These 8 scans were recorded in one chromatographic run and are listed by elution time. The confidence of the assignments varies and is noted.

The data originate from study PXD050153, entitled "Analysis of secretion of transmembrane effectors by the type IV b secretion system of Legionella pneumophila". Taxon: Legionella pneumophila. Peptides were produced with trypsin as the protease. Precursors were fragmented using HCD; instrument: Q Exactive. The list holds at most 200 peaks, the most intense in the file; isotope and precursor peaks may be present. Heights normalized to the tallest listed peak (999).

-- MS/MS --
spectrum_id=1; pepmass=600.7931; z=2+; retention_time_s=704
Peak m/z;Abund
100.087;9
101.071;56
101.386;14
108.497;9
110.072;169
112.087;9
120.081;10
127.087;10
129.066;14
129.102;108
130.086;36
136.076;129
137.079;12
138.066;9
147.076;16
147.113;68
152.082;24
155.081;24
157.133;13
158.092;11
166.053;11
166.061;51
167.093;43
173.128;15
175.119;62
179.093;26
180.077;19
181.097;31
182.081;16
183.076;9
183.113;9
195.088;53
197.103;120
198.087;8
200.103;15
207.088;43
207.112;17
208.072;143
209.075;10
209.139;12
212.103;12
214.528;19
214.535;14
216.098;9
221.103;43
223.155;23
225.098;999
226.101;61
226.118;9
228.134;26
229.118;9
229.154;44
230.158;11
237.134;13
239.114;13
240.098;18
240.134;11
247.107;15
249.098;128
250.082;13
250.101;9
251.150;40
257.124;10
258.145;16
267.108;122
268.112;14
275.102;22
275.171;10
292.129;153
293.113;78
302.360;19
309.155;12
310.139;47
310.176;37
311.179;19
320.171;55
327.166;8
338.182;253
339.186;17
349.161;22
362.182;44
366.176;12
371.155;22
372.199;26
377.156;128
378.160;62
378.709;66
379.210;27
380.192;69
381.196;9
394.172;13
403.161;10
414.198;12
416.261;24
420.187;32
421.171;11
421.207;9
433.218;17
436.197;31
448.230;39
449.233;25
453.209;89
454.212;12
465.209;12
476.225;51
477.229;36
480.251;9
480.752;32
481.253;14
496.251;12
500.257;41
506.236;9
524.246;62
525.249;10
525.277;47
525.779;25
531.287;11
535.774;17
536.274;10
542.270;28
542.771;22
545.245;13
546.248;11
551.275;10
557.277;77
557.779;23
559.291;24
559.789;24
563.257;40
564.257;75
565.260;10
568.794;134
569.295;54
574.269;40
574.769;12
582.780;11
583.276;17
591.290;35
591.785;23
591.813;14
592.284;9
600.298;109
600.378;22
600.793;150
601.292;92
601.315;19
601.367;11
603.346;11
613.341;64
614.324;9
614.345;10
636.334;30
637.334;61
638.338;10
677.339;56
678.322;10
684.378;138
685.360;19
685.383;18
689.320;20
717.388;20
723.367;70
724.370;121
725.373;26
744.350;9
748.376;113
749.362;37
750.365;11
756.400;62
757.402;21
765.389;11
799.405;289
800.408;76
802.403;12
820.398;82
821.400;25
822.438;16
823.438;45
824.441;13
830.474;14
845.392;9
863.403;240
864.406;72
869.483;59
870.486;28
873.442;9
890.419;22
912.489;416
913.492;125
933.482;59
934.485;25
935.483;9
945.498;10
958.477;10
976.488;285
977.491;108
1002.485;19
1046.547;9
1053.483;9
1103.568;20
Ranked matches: unassigned

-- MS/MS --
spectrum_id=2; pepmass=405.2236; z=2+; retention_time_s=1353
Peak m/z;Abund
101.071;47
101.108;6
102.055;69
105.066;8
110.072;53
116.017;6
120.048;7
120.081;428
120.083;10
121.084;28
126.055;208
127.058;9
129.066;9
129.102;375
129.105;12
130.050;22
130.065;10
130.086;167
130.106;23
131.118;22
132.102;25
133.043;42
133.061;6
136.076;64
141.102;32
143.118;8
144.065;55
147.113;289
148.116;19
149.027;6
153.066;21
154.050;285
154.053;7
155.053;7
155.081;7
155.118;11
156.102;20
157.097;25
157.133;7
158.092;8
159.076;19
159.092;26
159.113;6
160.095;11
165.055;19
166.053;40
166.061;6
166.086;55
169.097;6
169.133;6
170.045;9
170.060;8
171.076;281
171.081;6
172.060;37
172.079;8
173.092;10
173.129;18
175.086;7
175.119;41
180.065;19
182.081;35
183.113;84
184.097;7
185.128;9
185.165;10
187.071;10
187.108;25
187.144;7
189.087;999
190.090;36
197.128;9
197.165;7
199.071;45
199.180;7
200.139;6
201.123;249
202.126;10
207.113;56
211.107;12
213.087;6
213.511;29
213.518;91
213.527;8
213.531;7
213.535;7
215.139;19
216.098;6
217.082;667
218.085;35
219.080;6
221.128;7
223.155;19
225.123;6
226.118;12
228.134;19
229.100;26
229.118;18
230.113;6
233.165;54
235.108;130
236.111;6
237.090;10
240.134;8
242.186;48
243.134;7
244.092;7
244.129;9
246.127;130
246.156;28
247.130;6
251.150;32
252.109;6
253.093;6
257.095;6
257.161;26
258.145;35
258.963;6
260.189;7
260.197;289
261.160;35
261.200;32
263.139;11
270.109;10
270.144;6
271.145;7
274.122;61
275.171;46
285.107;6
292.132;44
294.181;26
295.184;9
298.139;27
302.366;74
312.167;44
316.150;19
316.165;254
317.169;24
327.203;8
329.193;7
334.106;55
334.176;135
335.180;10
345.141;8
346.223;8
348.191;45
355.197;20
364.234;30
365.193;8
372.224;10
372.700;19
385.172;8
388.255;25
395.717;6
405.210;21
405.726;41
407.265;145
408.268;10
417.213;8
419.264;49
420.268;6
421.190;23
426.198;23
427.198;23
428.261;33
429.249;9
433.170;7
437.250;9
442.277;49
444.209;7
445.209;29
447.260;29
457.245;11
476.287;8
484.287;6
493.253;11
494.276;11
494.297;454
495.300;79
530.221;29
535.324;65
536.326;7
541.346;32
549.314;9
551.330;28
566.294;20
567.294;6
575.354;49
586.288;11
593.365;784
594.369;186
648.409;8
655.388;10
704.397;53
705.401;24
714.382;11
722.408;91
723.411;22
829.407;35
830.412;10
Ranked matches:
* SEVSFLK, probability 95%
PTMs: none | Chemical formula: C37H60N8O12 | Backbone bonds with an ion: 6 of 6
Marked peaks: y1 (147.113), y2 (260.197), y3 (407.265), y4 (494.297), y5 (593.365), y6 (722.408), b2 (217.082), b3 (316.150), y1-H2O (129.102), y1-NH3 (130.086), y2-H2O (242.186), y4-H2O (476.287), y5-H2O (575.354), y6-H2O (704.397), b2-H2O (199.071), b3-H2O (298.139), b4-H2O (385.172), a2 (189.087), VS-CO internal (159.113), VS-H2O internal (169.097), VS internal (187.108), EV-CO internal (201.123), SF-CO internal (207.113), EV-H2O internal (211.107), EV internal (229.118), FL-CO internal (233.165), SF internal (235.108), FL internal (261.160), VSF-H2O internal (316.165), VSF internal (334.176), SFL internal (348.191), VSFL internal (447.260), K immonium (101.108), E immonium (102.055), F immonium (120.081), F immonium isotope (121.084), y1 isotope (148.116), a2 isotope (190.090), EV-CO internal isotope (202.126), b2 isotope (218.085), SF internal isotope (236.111), y2 isotope (261.200), VSF-H2O internal isotope (317.169), VSF internal isotope (335.180), y3 isotope (408.268), y4 isotope (495.300), y5 isotope (594.369), y6-H2O isotope (705.401), y6 isotope (723.411)

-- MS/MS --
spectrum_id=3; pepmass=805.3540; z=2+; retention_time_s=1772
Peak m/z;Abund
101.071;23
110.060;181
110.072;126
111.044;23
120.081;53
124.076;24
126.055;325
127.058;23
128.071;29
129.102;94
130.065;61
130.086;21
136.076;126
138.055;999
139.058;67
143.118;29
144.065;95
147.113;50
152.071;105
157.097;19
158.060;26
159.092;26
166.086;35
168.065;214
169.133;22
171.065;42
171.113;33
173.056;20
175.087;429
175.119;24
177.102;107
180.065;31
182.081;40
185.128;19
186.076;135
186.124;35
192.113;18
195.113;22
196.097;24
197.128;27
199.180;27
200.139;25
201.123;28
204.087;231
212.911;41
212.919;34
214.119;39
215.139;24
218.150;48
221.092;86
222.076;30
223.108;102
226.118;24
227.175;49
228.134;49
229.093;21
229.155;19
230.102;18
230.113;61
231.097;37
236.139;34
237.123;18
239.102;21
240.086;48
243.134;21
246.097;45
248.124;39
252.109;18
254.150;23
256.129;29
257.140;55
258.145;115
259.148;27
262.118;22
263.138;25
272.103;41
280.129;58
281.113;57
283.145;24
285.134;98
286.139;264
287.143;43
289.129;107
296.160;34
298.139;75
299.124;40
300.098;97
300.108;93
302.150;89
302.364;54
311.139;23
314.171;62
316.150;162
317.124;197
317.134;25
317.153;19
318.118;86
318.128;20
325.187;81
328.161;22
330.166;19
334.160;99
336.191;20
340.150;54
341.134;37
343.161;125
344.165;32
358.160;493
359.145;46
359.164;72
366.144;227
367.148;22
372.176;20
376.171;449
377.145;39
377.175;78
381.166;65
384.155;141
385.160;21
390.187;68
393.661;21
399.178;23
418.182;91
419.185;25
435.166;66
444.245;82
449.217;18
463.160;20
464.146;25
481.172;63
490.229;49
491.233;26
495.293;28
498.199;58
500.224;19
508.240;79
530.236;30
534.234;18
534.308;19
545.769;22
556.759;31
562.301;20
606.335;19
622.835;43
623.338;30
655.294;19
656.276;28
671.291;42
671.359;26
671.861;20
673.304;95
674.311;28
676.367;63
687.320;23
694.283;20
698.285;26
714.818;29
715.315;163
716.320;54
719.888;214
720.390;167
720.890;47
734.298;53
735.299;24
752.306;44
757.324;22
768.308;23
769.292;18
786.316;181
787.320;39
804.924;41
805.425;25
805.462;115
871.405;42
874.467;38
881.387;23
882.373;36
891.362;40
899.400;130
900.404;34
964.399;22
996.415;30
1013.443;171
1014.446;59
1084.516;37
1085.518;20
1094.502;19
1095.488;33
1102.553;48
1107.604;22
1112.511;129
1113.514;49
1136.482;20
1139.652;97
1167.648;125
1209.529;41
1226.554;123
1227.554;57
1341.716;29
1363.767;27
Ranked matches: no confident match

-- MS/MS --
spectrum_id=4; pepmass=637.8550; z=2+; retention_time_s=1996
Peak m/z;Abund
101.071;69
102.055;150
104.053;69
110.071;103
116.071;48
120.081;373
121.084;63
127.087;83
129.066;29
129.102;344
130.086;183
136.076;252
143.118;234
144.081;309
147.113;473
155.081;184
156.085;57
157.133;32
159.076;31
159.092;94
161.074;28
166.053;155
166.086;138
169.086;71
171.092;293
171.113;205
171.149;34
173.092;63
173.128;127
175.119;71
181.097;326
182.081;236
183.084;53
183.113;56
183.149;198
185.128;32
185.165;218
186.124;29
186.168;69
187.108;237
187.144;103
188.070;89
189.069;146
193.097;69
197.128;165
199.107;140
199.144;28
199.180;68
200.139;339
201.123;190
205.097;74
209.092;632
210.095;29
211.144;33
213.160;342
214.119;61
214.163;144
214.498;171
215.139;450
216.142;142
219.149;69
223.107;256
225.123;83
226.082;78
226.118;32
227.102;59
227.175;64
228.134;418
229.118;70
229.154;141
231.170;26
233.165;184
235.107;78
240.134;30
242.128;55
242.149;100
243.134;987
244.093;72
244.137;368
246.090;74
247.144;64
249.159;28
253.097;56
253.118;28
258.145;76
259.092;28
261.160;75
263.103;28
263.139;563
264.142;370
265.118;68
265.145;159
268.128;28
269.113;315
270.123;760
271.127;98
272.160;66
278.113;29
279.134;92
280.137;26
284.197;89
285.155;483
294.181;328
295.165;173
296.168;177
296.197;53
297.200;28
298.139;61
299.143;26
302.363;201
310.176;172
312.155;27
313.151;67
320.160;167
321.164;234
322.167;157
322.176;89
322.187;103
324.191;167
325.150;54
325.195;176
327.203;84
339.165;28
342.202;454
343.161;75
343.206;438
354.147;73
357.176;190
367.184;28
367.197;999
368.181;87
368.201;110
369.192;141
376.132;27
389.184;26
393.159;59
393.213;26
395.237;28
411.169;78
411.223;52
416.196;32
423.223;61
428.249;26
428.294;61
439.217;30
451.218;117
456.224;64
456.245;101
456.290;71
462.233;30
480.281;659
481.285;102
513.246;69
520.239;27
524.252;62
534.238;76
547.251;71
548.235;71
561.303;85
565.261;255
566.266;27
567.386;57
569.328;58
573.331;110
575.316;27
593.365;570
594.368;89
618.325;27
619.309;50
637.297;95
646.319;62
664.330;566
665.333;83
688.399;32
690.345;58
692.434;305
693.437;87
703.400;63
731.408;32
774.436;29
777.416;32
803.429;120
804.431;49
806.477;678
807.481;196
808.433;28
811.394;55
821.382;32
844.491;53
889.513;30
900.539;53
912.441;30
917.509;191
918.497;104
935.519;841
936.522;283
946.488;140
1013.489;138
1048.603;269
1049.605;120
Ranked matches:
* EPIENVIIGYK, probability 99%
PTMs: none | Chemical formula: C59H95N13O18 | Backbone bonds with an ion: 10 of 10
Marked peaks: y1 (147.113), y2 (310.176), y3 (367.197), y4 (480.281), y5 (593.365), y6 (692.434), y7 (806.477), y8 (935.519), y9 (1048.603), y10++ (573.331), b2 (227.102), y1-H2O (129.102), y1-NH3 (130.086), y8-H2O (917.509), y8-NH3 (918.497), b2-H2O (209.092), b3-H2O (322.176), b4-H2O (451.218), b5-H2O (565.261), b6-H2O (664.330), b7-H2O (777.416), a1 (102.055), a2 (199.107), IIG internal (284.197), ENV-H2O internal (325.150), NVI internal (327.203), IEN-H2O internal (339.165), ENV internal (343.161), IEN internal (357.176), IENV internal (456.245), Y immonium (136.076), b2-H2O isotope (210.095), y3 isotope (368.201), y4 isotope (481.285), b5-H2O isotope (566.266), y5 isotope (594.368), b6-H2O isotope (665.333), y6 isotope (693.437), y7 isotope (807.481), y8 isotope (936.522), y9 isotope (1049.605)

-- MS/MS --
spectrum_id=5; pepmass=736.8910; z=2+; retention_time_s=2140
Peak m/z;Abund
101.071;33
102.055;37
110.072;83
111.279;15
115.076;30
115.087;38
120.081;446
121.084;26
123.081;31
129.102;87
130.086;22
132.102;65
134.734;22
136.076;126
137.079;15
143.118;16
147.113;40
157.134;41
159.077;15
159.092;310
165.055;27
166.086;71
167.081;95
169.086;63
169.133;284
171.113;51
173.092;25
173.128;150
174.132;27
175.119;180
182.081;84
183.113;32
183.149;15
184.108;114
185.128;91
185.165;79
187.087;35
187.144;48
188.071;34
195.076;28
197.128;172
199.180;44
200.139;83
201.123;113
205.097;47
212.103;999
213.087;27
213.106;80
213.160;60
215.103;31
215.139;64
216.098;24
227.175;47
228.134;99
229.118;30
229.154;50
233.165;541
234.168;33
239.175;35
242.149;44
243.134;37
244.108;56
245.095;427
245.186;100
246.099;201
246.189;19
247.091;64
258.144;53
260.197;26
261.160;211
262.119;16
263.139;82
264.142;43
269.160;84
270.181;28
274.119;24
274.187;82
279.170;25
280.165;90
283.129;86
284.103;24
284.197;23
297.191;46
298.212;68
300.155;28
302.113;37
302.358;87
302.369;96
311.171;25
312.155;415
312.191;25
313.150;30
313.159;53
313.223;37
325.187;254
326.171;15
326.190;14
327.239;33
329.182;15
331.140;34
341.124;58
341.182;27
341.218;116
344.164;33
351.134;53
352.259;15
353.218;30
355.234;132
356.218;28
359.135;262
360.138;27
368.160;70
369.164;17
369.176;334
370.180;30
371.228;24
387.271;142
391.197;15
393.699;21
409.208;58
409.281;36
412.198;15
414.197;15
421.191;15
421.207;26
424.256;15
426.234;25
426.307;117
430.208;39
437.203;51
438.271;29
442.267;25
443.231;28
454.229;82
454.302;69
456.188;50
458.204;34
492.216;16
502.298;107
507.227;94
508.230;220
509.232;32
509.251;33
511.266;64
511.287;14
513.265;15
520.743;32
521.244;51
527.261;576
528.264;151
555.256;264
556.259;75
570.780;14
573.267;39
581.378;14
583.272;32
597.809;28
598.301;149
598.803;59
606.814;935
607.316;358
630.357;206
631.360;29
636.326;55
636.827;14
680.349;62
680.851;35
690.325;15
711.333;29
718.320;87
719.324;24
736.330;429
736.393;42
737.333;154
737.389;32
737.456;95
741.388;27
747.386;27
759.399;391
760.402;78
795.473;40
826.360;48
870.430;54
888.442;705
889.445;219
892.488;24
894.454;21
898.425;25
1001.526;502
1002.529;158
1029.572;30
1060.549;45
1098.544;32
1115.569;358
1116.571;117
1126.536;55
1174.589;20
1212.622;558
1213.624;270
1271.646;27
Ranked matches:
* LFPNIEEQDIVR, probability 99%
PTMs: none | Chemical formula: C66H105N17O21 | Backbone bonds with an ion: 11 of 11
Marked peaks: y1 (175.119), y2 (274.187), y3 (387.271), y4 (502.298), y5 (630.357), y6 (759.399), y7 (888.442), y8 (1001.526), y9 (1115.569), y10 (1212.622), y10++ (606.814), y11++ (680.349), b2 (261.160), y6-H2O (741.388), y7-H2O (870.430), y9-NH3 (1098.544), y10-H2O++ (597.809), y10-NH3++ (598.301), a2 (233.165), PNI internal (325.187), PNIE internal (454.229), PNIEE internal (583.272), PNIEEQ internal (711.333), Q immonium (101.071), E immonium (102.055), F immonium (120.081), F immonium isotope (121.084), a2 isotope (234.168), PNI internal isotope (326.190), y10-NH3++ isotope (598.803), y10++ isotope (607.316), y5 isotope (631.360), y11++ isotope (680.851), y6 isotope (760.402), y7 isotope (889.445), y8 isotope (1002.529), y9 isotope (1116.571), y10 isotope (1213.624)

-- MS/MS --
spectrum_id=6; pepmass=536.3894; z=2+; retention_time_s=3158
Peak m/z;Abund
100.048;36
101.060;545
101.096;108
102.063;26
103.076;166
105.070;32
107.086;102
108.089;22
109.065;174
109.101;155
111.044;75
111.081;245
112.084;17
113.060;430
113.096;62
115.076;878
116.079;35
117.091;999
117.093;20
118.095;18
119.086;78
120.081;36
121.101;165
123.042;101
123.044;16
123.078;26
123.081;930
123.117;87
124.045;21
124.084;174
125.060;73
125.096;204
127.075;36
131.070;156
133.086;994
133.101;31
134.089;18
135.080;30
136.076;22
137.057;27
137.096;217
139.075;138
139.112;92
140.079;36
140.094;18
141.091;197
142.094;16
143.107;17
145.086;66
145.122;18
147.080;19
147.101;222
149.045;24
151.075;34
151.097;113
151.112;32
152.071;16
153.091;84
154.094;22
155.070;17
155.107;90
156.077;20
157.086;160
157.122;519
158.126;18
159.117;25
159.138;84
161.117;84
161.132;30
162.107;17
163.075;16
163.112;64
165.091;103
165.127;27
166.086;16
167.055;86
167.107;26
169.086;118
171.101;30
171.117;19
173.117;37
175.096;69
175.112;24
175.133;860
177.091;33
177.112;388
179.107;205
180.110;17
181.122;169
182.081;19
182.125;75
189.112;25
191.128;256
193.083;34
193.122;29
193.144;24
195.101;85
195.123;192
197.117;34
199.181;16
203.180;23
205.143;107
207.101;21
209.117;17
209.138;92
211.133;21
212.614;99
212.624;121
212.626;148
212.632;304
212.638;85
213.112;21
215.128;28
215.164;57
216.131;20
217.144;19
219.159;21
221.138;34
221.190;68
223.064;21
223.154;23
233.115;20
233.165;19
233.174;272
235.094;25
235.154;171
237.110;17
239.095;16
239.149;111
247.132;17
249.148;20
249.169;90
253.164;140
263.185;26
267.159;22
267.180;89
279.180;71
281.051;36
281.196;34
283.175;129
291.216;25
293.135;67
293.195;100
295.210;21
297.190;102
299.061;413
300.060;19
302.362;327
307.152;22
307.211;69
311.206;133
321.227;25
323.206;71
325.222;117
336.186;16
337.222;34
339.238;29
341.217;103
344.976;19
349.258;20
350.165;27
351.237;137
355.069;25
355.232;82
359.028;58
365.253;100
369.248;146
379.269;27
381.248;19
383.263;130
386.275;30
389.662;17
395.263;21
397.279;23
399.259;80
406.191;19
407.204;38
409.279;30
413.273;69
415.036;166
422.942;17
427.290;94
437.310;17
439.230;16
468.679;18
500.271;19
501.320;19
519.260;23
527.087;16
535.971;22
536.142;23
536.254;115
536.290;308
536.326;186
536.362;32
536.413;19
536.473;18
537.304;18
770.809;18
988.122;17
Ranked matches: none found

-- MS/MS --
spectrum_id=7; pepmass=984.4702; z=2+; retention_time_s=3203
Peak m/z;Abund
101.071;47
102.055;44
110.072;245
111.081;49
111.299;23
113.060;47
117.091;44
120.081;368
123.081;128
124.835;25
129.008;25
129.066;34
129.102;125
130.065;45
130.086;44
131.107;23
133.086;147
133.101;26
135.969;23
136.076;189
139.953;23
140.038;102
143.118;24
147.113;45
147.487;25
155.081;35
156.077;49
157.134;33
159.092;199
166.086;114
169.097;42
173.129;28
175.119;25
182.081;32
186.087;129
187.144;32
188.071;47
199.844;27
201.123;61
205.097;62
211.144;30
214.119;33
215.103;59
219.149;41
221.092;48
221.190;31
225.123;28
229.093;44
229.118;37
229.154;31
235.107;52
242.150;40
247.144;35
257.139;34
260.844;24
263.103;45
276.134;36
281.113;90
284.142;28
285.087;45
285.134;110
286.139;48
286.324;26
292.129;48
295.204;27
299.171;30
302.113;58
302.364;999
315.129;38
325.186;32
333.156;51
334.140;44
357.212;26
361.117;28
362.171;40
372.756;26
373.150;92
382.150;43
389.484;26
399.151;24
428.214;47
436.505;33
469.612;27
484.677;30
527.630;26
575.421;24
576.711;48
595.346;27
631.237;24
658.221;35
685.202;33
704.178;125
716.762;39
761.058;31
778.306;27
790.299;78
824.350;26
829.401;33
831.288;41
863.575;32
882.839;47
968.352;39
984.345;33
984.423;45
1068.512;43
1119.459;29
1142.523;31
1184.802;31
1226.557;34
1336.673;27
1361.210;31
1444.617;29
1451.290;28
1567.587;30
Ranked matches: not identified

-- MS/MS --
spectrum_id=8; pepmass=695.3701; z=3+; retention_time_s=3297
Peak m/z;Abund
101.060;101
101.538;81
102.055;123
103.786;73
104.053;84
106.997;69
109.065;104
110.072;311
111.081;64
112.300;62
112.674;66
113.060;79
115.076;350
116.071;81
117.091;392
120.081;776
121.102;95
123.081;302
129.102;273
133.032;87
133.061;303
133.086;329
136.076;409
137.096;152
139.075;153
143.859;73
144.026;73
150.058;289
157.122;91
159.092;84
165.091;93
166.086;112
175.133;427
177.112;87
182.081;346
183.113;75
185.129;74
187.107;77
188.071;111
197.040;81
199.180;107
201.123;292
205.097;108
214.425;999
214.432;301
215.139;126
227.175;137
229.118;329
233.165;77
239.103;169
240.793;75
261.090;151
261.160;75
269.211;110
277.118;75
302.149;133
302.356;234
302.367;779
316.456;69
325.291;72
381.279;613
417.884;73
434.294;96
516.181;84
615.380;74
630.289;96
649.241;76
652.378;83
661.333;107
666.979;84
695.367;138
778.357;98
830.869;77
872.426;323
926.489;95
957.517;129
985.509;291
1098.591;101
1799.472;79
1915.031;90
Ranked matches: unknown